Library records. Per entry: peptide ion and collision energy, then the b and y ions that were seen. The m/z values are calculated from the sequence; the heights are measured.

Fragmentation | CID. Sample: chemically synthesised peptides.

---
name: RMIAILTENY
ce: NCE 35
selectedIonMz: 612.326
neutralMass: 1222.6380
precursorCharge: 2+
x: [182.081, 288.149, 293.181, 296.124, 349.723, 400.247, 401.233, 425.167, 464.768, 472.270, 521.789, 526.214, 585.354, 639.298, 698.438, 752.383, 799.486, 823.420, 928.528, 936.504, 1042.571]
I: [6, 1, 2, 17, 1, 4, 7, 13, 6, 14, 58, 32, 100, 54, 63, 9, 34, 6, 36, 1, 17]
ion: ["y1", "b2", "b5 2+", "y2", "b6 2+", "b7 2+", "b3", "y3", "b8 2+", "b4", "b9 2+", "y4", "b5", "y5", "b6", "y6", "b7", "y7", "b8", "y8", "b9"]

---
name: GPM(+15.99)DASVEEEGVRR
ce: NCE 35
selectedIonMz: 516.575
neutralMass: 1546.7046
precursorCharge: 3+
x: [175.119, 244.159, 302.117, 308.680, 373.201, 417.144, 437.723, 487.310, 488.181, 566.291, 623.805, 687.304, 697.322]
I: [2, 2, 3, 3, 6, 4, 5, 7, 4, 35, 100, 1, 39]
ion: ["y1", "y4 2+", "b3", "y5 2+", "y6 2+", "b4", "y7 2+", "y4", "b5", "y10 2+", "y11 2+", "b13 2+", "y12 2+"]

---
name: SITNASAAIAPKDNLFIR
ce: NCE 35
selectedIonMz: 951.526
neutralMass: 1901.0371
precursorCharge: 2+
x: [435.271, 487.251, 548.355, 574.283, 593.851, 629.369, 645.320, 662.398, 664.888, 708.404, 716.357, 743.922, 777.425, 800.944, 829.441, 851.468, 864.470, 900.479, 905.520, 908.010, 1002.573, 1073.610, 1186.694, 1240.653, 1257.731, 1328.769, 1354.696, 1415.801, 1467.780, 1486.838, 1600.881, 1727.933]
I: [2, 5, 2, 2, 2, 4, 4, 25, 4, 7, 7, 5, 8, 4, 6, 22, 3, 7, 4, 1, 100, 89, 39, 13, 32, 14, 1, 16, 1, 2, 2, 2]
ion: ["y3", "b5", "y4", "b6", "y10 2+", "y11 2+", "b7", "y5", "y12 2+", "y13 2+", "b8", "y14 2+", "y6", "y15 2+", "b9", "y16 2+", "b17 2+", "b10", "y7", "y17 2+", "y8", "y9", "y10", "b13", "y11", "y12", "b14", "y13", "b15", "y14", "y15", "b17"]

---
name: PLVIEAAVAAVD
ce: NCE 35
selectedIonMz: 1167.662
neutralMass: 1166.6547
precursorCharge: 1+
x: [423.297, 552.339, 623.376, 694.413, 793.482, 864.519, 935.556, 1034.625]
I: [2, 3, 4, 12, 27, 41, 100, 74]
ion: ["b4", "b5", "b6", "b7", "b8", "b9", "b10", "b11"]

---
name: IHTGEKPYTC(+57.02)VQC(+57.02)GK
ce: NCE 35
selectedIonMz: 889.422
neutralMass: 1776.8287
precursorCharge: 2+
x: [251.150, 352.198, 364.165, 492.223, 538.262, 591.292, 620.794, 666.357, 707.843, 713.826, 751.323, 764.350, 787.858, 816.369, 832.880, 852.370, 926.473, 1015.434, 1027.521, 1112.486, 1187.551, 1240.581, 1286.620, 1369.624, 1414.678, 1426.645, 1527.693, 1574.709]
I: [3, 5, 9, 7, 13, 4, 2, 19, 2, 1, 8, 47, 5, 6, 21, 10, 5, 4, 5, 100, 3, 19, 12, 3, 10, 15, 19, 1]
ion: ["b2", "b3", "y3", "y4", "b5", "y5", "y10 2+", "b6", "b12 2+", "y12 2+", "y6", "y13 2+", "b13 2+", "b14 2+", "y14 2+", "y7", "b8", "y8", "b9", "y9", "b10", "y10", "b11", "y11", "b12", "y12", "y13", "b13"]

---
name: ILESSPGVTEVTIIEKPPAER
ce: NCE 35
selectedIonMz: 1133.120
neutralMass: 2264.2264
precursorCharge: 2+
x: [472.251, 569.304, 684.356, 697.399, 741.912, 783.425, 791.446, 826.442, 868.483, 884.472, 897.498, 911.999, 939.526, 955.515, 981.543, 1013.515, 1020.036, 1046.065, 1052.610, 1076.578, 1112.583, 1153.658, 1213.631, 1252.726, 1326.715, 1381.769, 1439.799, 1482.816, 1568.842, 1581.885, 1638.906, 1696.937, 1735.959, 1793.990, 1822.991]
I: [5, 100, 3, 34, 3, 4, 2, 31, 63, 3, 1, 9, 54, 28, 1, 4, 17, 1, 15, 6, 8, 33, 5, 16, 9, 10, 6, 36, 6, 3, 4, 7, 28, 1, 2]
ion: ["y4", "y5", "b7", "y6", "y13 2+", "b8", "y14 2+", "y7", "y16 2+", "b9", "b17 2+", "y17 2+", "y8", "y18 2+", "b19 2+", "b10", "y19 2+", "b20 2+", "y9", "y20 2+", "b11", "y10", "b12", "y11", "b13", "y12", "b14", "y13", "b15", "y14", "y15", "b16", "y16", "b17", "y17"]

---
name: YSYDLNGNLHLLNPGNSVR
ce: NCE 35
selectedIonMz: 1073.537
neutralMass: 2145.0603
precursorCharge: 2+
x: [361.219, 475.262, 529.193, 532.284, 553.807, 610.349, 629.337, 642.277, 645.809, 667.370, 695.881, 702.351, 743.379, 752.903, 756.320, 759.373, 807.899, 809.445, 813.341, 856.464, 866.958, 893.431, 927.384, 936.947, 948.490, 969.548, 986.482, 992.006, 1040.468, 1106.607, 1177.527, 1219.691, 1290.611, 1333.734, 1390.755, 1403.695, 1504.798, 1517.738, 1614.791, 1617.882, 1671.812, 1785.855, 1872.887, 1971.956]
I: [2, 3, 1, 5, 2, 1, 100, 3, 1, 2, 3, 2, 86, 5, 5, 3, 2, 33, 4, 55, 5, 4, 9, 1, 13, 51, 2, 5, 12, 58, 23, 12, 37, 4, 20, 43, 7, 62, 2, 3, 2, 2, 1, 3]
ion: ["y3", "y4", "b4", "y5", "y10 2+", "y11 2+", "y6", "b5", "b11 2+", "y12 2+", "y13 2+", "b12 2+", "y7", "y14 2+", "b6", "b13 2+", "b14 2+", "y15 2+", "b7", "y8", "y16 2+", "b16 2+", "b8", "b17 2+", "y17 2+", "y9", "b18 2+", "y18 2+", "b9", "y10", "b10", "y11", "b11", "y12", "y13", "b12", "y14", "b13", "b14", "y15", "b15", "b16", "b17", "b18"]

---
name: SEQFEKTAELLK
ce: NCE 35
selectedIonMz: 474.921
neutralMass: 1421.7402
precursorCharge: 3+
x: [217.082, 337.708, 345.140, 373.281, 375.177, 401.755, 425.701, 461.219, 466.277, 492.209, 502.324, 539.811, 573.361, 603.840, 621.251, 668.361, 674.408, 749.346]
I: [12, 2, 2, 2, 1, 4, 2, 1, 3, 1, 6, 24, 4, 100, 3, 7, 6, 1]
ion: ["b2", "y6 2+", "b3", "y3", "b6 2+", "y7 2+", "b7 2+", "b8 2+", "y8 2+", "b4", "y4", "y9 2+", "y5", "y10 2+", "b5", "y11 2+", "y6", "b6"]

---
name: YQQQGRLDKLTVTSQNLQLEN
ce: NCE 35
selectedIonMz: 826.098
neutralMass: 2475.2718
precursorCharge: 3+
x: [262.103, 292.129, 375.187, 503.246, 559.291, 615.833, 616.330, 666.357, 715.891, 730.373, 744.407, 761.369, 766.415, 858.432, 873.960, 874.453, 930.982, 945.464, 965.024, 987.524, 989.480, 1029.053, 1046.511, 1051.553, 1093.082, 1108.095, 1145.580, 1172.616, 1246.627]
I: [3, 2, 8, 8, 3, 11, 10, 10, 29, 8, 5, 3, 27, 3, 11, 21, 33, 10, 3, 92, 10, 6, 22, 71, 19, 62, 5, 100, 3]
ion: ["y2", "b2", "y3", "y4", "b9 2+", "b10 2+", "y5", "b11 2+", "b12 2+", "y6", "y13 2+", "b6", "b13 2+", "y7", "b15 2+", "b7", "b16 2+", "y8", "y17 2+", "b17 2+", "b8", "y18 2+", "y9", "b18 2+", "y19 2+", "b19 2+", "y10", "b20 2+", "y11"]